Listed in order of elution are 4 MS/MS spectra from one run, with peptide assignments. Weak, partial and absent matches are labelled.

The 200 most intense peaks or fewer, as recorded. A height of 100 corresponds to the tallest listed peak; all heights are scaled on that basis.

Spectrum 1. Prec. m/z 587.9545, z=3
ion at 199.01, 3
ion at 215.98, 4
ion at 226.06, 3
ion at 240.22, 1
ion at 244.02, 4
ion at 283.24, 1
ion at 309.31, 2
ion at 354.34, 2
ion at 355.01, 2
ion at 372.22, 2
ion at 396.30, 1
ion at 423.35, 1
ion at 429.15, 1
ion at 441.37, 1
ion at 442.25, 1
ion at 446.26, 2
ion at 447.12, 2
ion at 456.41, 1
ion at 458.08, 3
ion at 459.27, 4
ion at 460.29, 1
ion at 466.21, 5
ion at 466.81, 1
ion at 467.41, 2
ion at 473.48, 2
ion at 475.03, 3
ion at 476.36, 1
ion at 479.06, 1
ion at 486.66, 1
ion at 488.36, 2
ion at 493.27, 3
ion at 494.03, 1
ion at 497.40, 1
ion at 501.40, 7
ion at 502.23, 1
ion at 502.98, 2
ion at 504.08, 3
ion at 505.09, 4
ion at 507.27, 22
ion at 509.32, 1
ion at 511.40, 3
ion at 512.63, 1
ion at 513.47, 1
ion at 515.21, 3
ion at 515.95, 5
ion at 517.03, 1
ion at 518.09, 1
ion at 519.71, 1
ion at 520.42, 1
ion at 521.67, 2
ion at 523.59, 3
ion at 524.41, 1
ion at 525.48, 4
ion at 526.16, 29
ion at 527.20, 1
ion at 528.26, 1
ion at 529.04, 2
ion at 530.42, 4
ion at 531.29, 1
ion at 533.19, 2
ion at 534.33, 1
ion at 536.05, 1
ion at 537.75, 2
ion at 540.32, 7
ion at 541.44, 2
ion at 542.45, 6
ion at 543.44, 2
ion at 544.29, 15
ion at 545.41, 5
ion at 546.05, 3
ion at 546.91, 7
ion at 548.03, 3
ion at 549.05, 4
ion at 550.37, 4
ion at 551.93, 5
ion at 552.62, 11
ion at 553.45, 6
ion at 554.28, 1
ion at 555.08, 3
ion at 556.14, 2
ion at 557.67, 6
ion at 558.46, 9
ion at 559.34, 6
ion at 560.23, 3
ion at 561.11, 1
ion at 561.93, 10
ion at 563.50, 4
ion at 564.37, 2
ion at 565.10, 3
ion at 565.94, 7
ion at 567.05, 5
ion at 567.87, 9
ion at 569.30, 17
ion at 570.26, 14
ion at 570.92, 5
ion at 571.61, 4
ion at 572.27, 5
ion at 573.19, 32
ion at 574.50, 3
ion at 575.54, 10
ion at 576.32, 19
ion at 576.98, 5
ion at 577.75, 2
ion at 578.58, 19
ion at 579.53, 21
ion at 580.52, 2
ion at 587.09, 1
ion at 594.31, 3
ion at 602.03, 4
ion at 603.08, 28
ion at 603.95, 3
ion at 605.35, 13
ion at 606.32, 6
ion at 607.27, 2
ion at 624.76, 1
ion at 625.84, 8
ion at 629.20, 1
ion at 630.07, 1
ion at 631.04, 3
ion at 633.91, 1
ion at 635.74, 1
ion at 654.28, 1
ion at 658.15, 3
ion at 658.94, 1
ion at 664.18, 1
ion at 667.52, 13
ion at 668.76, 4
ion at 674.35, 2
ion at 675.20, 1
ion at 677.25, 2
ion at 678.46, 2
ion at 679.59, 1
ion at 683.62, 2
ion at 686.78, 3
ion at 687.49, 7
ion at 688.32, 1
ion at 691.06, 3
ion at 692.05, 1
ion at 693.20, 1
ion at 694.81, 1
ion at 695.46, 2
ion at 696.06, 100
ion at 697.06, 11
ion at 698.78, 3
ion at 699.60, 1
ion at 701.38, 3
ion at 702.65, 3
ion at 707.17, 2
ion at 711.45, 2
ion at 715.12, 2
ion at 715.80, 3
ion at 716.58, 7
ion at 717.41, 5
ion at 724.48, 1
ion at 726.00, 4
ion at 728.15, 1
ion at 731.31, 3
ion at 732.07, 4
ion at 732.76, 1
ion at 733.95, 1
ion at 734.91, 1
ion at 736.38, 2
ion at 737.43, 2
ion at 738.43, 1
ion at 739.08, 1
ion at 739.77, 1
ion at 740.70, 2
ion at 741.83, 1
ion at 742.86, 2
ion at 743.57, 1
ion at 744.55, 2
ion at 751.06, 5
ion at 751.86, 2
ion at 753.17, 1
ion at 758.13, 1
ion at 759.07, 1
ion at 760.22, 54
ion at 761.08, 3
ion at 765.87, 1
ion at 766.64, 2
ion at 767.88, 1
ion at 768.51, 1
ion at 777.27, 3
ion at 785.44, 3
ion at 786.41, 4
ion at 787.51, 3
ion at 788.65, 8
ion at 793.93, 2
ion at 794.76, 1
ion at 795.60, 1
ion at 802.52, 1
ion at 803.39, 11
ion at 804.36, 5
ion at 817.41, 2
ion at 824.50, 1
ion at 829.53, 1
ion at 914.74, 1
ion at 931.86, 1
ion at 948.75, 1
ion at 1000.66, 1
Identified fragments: 605.35 [y6]; 552.62 [y11^2]; 603.08 [y12^2 +T]; 667.52 [y13^2 +E]; 696.06 [y14^2 +G]; 760.22 [y15^2 +K]; 507.27 [y15^3]; 558.46 [b5]; 716.58 [b7 +TG]; 579.53 [b11^2]; 606.32 [y6 M+1]
Candidate: (+57.02)-GEKGETGLRGDTGNTGR
Assignment confidence: tentative, 60%
Lower-ranked matches: GE(+57.02)KGETGLRGDTGNTGR [doubtful, 10%]
These differ only in where the modification sits.

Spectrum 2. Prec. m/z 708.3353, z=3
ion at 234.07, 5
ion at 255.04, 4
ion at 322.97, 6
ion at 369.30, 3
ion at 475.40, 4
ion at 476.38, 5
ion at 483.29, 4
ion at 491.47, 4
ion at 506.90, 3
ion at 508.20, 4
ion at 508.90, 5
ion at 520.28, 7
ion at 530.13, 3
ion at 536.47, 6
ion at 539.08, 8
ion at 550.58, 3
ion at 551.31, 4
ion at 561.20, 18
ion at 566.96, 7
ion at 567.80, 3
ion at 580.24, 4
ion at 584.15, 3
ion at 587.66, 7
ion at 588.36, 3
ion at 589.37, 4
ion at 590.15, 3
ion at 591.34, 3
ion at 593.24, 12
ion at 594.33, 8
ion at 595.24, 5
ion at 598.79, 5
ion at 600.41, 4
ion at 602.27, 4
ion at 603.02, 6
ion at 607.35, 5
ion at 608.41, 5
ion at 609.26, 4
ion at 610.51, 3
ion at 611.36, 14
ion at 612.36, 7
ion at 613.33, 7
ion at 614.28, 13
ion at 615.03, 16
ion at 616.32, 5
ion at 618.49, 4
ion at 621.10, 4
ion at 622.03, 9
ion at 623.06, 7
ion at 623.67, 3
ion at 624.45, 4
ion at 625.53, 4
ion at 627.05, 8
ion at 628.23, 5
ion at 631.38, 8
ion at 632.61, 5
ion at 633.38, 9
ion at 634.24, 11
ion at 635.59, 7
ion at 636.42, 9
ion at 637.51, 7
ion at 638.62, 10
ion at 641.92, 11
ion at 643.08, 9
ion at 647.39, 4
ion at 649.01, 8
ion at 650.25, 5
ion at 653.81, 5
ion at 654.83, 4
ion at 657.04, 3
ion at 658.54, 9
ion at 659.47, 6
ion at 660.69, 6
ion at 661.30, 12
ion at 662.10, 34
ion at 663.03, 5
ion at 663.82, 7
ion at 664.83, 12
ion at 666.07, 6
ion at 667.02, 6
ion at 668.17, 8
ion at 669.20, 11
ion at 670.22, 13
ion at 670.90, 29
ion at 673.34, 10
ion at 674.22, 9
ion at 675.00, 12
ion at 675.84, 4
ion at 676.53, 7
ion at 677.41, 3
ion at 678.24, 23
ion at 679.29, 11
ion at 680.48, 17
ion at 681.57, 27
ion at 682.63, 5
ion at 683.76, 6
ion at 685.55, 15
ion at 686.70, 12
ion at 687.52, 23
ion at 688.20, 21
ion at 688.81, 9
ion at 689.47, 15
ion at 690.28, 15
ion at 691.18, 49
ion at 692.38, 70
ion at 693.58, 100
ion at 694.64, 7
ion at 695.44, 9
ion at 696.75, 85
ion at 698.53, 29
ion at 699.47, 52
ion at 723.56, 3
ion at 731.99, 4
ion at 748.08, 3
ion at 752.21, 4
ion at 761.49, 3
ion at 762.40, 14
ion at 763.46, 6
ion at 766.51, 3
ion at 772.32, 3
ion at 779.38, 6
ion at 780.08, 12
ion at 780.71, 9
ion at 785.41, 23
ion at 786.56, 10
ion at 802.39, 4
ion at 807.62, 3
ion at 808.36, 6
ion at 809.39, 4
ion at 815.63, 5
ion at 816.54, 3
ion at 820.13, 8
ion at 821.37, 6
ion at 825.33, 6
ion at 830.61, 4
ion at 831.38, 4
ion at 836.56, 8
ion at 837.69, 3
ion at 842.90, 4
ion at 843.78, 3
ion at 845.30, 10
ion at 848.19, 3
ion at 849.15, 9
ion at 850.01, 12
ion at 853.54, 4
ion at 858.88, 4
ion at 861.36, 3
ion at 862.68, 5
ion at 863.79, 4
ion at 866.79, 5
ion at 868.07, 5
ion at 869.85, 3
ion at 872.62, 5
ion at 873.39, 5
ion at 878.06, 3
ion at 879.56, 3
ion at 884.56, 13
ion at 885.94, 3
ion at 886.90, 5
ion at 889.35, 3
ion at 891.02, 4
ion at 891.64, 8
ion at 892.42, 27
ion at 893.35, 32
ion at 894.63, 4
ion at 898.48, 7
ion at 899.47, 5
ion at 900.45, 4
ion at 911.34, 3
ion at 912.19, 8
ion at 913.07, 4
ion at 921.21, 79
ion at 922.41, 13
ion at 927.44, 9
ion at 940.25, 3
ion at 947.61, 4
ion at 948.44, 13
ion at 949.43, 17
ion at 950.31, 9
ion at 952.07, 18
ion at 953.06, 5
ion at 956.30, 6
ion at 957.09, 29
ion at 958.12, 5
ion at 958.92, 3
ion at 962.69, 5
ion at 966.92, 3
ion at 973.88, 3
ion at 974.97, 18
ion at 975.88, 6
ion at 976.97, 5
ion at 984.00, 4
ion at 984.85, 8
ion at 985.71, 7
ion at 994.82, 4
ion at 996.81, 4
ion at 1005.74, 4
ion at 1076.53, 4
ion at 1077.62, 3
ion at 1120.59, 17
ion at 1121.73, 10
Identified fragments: 661.30 [y6]; 762.40 [y7 +T]; 948.44 [y9 +GE]; 780.08 [y14^2]; 921.21 [y17^2 +PQG]; 949.43 [y18^2 +G]; 662.10 [b8]; 681.57 [b14^2]; 974.97 [b20^2]; 663.03 [b8 M+1]; 763.46 [y7 M+1]
Candidate: GPAGPQGPRGDK(+57.02)GETGEQGDR
Assignment confidence: doubtful, 25%
Lower-ranked matches: GPAGPQGPRGD(+57.02)KGETGEQGDR [doubtful, 5%]; (+57.02)-GPAGPQGPRGDKGETGEQGDR [doubtful, 5%]
These differ only in where the modification sits.

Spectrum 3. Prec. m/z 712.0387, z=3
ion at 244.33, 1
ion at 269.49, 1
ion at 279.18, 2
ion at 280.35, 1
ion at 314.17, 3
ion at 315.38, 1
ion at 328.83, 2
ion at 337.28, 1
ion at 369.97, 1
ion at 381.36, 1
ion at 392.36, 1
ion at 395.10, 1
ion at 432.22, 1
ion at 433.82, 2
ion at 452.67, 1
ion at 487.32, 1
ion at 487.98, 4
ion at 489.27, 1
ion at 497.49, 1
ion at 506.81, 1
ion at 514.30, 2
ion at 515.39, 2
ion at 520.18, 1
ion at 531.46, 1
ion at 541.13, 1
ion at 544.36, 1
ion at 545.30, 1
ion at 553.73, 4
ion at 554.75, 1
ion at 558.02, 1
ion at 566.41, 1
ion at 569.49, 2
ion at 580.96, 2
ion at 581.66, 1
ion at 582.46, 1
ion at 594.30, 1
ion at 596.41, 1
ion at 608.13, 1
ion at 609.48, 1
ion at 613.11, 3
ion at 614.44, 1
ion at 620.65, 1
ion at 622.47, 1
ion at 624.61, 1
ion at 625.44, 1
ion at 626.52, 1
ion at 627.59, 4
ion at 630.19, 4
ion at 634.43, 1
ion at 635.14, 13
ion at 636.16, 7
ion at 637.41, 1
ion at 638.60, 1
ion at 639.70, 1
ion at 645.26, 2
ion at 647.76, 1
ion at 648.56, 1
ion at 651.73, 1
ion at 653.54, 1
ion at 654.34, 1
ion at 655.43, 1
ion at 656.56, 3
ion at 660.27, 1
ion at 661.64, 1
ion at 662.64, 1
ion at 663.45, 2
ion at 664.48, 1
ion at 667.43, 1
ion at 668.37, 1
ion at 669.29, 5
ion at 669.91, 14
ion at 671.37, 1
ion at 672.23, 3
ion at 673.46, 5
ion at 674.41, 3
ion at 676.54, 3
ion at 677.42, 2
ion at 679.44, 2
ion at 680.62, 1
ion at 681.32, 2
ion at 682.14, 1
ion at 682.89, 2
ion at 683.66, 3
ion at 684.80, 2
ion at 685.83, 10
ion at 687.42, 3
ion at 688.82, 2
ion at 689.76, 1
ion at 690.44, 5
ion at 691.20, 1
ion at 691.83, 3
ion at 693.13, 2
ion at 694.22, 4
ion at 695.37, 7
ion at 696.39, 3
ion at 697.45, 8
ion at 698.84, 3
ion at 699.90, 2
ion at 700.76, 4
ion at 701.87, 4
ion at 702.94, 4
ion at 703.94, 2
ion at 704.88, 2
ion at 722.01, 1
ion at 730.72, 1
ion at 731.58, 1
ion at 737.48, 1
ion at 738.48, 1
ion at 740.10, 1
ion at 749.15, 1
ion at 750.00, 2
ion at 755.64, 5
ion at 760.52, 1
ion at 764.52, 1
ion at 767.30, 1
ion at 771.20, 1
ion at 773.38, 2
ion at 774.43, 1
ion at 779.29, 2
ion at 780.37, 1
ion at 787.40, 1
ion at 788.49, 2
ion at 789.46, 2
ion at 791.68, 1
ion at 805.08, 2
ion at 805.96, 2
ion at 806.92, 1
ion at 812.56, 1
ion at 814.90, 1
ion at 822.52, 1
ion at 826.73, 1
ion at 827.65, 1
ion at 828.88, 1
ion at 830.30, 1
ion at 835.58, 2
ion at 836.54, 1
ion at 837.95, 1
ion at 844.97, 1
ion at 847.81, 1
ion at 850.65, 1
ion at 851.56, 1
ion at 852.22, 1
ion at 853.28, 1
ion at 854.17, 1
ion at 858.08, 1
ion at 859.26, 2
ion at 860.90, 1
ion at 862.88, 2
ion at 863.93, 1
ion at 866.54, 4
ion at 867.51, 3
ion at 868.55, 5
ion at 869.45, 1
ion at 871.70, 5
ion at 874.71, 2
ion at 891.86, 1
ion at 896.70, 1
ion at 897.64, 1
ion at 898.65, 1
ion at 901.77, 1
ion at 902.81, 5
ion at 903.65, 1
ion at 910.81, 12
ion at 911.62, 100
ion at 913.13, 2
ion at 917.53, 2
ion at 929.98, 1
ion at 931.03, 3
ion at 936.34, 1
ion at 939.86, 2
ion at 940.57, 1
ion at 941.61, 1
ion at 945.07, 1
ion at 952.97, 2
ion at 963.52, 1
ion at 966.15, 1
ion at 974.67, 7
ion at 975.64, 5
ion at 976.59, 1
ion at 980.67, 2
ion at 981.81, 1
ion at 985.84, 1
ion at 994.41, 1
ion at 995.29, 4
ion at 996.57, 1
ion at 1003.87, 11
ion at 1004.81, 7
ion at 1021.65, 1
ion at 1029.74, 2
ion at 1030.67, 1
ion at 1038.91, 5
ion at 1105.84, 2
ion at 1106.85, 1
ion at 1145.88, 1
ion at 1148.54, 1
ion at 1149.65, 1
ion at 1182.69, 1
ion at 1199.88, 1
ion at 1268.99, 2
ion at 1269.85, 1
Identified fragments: 673.46 [y5]; 788.49 [y6 +D]; 917.53 [y7 +E]; 635.14 [y10^2 +YMG]; 805.96 [y13^2 +NID]; 910.81 [y15^2 +PL]; 1003.87 [y16^2 +K(+57.02)]; 314.17 [b2 +KK(+57.02)]; 866.54 [b7]; 580.96 [b9^2 +YM]; 789.46 [y6 M+1]
Candidate: KK(+57.02)PLNIDYMGEDQLREK
Assignment confidence: tentative, 50%
Lower-ranked matches: K(+57.02)KPLNIDYMGEDQLREK [doubtful, 10%]; (+57.02)-KKPLNIDYMGEDQLREK [doubtful, 10%]
These differ only in where the modification sits.

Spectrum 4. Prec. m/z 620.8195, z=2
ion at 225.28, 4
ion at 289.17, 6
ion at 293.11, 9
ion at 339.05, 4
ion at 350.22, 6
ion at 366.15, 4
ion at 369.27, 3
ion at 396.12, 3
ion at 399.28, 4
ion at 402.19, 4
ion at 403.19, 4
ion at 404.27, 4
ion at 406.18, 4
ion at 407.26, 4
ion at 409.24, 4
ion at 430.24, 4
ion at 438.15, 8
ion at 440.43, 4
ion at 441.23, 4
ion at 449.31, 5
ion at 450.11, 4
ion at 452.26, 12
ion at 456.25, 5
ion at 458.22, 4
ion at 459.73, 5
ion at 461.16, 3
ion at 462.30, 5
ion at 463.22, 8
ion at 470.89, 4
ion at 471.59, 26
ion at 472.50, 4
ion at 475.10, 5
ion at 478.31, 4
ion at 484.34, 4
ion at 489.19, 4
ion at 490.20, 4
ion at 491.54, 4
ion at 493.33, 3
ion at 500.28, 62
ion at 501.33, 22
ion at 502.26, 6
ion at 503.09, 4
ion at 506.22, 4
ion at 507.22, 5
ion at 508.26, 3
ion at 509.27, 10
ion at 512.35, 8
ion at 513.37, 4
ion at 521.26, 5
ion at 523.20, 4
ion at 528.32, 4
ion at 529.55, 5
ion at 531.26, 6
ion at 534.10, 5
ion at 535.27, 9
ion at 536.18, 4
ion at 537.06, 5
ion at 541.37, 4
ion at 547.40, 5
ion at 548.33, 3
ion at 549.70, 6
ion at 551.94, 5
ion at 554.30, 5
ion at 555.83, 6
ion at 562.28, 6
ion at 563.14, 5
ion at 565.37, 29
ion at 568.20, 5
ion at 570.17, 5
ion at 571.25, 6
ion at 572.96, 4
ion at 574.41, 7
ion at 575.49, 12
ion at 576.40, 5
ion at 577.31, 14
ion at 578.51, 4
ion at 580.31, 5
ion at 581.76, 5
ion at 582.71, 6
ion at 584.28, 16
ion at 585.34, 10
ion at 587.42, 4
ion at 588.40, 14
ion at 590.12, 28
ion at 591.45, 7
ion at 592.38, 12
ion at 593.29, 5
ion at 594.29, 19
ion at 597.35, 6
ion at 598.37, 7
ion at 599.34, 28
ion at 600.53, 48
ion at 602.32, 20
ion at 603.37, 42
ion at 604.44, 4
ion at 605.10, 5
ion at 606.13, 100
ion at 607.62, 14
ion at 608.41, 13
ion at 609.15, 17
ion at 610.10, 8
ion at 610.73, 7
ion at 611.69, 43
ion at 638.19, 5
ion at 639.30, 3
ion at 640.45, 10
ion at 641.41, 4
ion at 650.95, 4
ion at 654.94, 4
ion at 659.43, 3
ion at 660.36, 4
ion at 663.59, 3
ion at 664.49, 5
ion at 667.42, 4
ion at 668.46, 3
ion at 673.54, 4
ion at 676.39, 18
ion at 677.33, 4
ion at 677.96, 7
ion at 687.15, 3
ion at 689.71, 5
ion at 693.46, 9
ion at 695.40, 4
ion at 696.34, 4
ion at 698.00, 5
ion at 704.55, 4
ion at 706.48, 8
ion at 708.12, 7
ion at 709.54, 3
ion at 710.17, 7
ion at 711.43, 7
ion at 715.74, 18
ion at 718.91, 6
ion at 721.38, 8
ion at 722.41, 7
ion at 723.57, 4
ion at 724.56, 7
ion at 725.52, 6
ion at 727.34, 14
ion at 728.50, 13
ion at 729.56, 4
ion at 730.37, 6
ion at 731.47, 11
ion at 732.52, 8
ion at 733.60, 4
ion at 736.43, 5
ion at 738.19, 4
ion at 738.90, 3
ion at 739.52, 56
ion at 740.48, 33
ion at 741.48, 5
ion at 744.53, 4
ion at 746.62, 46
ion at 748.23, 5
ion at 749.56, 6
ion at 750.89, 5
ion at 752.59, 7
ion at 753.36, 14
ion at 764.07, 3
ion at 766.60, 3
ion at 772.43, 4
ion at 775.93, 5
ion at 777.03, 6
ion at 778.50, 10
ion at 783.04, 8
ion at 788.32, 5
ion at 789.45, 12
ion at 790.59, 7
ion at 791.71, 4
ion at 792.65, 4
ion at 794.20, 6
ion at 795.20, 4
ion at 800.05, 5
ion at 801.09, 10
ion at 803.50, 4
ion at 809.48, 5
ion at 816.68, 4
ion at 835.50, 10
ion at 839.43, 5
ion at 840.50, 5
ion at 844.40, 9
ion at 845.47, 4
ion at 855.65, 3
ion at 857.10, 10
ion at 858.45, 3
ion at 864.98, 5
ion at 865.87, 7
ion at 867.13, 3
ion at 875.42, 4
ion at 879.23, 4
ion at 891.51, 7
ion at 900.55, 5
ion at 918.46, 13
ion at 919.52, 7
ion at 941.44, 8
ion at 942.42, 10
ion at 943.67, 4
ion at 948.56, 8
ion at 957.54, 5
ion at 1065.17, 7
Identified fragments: 289.17 [y2 +NR]; 452.26 [y3 +Y]; 565.37 [y4 +L]; 778.50 [y6 +NV]; 350.22 [b2 +(+57.02)-YE]; 463.22 [b3 +I]; 577.31 [b4 +N]; 676.39 [b5 +V]; 789.45 [b6 +L]; 611.69 [prec-H2O^2]; 677.33 [b5 M+1]; 790.59 [b6 M+1]
Candidate: (+57.02)-YEINVLYNR
Assignment confidence: tentative, 40%

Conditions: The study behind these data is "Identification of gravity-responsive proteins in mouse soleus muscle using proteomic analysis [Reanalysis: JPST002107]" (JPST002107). Sample source (organism): Mus musculus. Proteolytic enzyme: trypsin. Spectra were acquired by CID fragmentation; the instrument was LTQ Orbitrap Elite. The fragment scans are low resolution (about ±0.5 m/z).